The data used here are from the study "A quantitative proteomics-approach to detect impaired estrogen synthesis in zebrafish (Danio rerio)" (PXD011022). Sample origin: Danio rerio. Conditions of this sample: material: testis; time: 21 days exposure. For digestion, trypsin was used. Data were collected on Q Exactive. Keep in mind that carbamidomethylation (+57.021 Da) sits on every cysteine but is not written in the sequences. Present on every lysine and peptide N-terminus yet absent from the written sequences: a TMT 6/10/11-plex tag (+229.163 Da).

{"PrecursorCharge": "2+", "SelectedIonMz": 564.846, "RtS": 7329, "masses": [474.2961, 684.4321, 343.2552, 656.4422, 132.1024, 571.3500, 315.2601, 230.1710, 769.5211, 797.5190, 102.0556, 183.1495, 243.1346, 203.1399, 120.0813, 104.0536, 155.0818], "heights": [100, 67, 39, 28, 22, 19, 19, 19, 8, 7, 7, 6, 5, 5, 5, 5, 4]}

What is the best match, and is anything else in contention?
LMPILEAI
Est. probability: 0.99

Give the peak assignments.
  102.0556 immonium E
  104.0536 immonium M
  132.1024 y_1
  203.1399 y_2
  230.1710 whole tag
  243.1346 internal LE
  315.2601 a_1
  343.2552 b_1
  474.2961 b_2
  571.3500 b_3
  656.4422 a_4
  684.4321 b_4
  769.5211 a_5
  797.5190 b_5

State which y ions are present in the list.
y1 and y2.